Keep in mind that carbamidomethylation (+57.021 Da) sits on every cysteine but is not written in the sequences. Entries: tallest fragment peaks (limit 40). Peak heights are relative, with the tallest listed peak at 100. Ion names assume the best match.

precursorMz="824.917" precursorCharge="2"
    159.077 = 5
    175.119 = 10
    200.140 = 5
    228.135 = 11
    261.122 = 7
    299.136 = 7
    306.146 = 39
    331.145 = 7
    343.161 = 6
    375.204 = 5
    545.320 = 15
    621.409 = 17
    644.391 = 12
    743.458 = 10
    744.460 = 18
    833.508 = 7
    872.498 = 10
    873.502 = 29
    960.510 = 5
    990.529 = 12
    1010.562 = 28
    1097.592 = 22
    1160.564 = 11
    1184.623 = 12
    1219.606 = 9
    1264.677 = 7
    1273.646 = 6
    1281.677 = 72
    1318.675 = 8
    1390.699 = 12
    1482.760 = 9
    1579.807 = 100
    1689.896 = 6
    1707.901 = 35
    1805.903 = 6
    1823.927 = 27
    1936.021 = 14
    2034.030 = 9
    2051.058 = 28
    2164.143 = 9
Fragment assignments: 175.12 is y1+ +R | 1219.61 is y10+ | 1318.68 is y11+ +V | 331.15 is b3+ +CAV
Suggested sequence: CAVVEQFLQAEQAR (25%)
Neutral mass: 1647.819 Da

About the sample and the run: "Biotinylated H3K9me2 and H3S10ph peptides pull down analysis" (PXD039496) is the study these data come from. The origin of the sample is Mus musculus. Sample conditions: strain: EGFP-SSC cell line; material: spermatogonial stem cell lysate; treatment: H3S10ph peptide bait; time: 48 h differentiation co-culture; extract: biotin-streptavidin peptide pull-down, on-bead digest. Enzymatic digestion was performed using trypsin. The data come from Orbitrap Fusion Lumos. Fragment m/z values are singly charged equivalents where a charge could be assigned, and as recorded otherwise.